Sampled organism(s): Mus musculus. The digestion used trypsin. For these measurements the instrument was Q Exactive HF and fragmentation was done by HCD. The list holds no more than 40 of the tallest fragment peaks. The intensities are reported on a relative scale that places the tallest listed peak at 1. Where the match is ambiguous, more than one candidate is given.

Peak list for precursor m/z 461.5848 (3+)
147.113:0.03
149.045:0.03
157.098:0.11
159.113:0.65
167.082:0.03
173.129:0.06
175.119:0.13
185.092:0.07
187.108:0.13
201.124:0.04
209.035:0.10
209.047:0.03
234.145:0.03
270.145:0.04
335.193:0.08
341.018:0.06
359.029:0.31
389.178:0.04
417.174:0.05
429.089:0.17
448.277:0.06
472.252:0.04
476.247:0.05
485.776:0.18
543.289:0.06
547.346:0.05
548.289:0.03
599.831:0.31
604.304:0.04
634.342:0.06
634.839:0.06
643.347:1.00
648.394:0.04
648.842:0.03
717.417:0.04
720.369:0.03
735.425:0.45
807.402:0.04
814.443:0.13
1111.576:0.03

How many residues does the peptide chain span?
Residues: 12.

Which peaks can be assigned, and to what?
175.119 is y1 | 476.247 is y4 | 604.304 is y5 | 814.443 is y7 | 485.776 is y8²⁺ | 543.289 is y9²⁺ | 599.831 is y10²⁺ | 643.347 is y11²⁺ | 185.092 is b2 | 634.342 is y11-H2O²⁺ | 634.839 is y11-NH3²⁺ | 167.082 is b2-H2O | 157.098 is a2 | 173.129 is internal SL-CO | 201.124 is internal SL | 472.252 is internal SLDR

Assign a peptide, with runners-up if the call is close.
PSLDRPIQATER 99%